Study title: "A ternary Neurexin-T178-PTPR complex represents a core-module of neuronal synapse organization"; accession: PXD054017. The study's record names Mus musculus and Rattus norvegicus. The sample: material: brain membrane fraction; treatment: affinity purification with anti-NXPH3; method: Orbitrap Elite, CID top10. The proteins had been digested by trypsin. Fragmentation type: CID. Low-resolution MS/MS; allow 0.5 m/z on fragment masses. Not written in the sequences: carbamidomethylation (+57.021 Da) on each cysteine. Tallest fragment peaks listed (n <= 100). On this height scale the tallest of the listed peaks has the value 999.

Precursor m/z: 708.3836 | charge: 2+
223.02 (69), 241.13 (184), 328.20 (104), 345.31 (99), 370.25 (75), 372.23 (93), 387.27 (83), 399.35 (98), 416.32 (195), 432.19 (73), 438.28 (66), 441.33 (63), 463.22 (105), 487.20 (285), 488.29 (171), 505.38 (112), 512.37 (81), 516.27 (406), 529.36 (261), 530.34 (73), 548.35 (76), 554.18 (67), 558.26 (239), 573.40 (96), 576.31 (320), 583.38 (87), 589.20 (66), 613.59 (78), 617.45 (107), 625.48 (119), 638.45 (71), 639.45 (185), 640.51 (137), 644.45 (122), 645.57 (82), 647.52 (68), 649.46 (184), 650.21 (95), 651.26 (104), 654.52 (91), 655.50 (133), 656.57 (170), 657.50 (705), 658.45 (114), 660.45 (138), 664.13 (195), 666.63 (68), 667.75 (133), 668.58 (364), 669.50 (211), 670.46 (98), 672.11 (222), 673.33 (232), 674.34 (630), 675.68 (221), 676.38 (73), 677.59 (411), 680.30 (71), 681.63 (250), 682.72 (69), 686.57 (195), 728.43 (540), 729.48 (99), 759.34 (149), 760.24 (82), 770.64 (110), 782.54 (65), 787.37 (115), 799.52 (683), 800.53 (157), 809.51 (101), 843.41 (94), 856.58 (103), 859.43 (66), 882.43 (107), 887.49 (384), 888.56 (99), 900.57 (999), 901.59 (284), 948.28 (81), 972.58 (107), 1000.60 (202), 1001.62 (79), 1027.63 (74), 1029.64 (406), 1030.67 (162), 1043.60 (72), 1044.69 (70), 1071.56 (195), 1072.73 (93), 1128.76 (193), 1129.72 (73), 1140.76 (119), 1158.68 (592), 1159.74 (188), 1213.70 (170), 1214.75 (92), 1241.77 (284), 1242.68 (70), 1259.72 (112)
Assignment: TREETAAQLAGLR 99%
Elemental formula: C58H102N20O21
Calculated mass: 1414.7528 Da
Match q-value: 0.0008
Observed mass: 1414.753 Da
Order not shown by the fragments: T1-R2
Explained peaks:
* 241.13 = b2-NH3
* 345.31 = y3
* 370.25 = b3-NH3
* 387.27 = b3
* 416.32 = y4
* 512.37 = y5-NH3
* 516.27 = b4
* 529.36 = y5
* 530.34 = y5+i
* 589.20 = a5
* 617.45 = b5
* 657.50 = y6
* 658.45 = y6+i
* 728.43 = y7
* 729.48 = y7+i
* 759.34 = b7
* 760.24 = b7+i
* 782.54 = y8-NH3
* 799.52 = y8
* 800.53 = y8+i
* 859.43 = a8
* 887.49 = b8
* 888.56 = b8+i
* 900.57 = y9
* 901.59 = y9+i
* 972.58 = a9
* 1000.60 = b9
* 1001.62 = b9+i
* 1029.64 = y10
* 1030.67 = y10+i
* 1043.60 = a10
* 1071.56 = b10
* 1072.73 = b10+i
* 1128.76 = b11
* 1129.72 = b11+i
* 1158.68 = y11
* 1159.74 = y11+i
* 1241.77 = b12
* 1242.68 = b12+i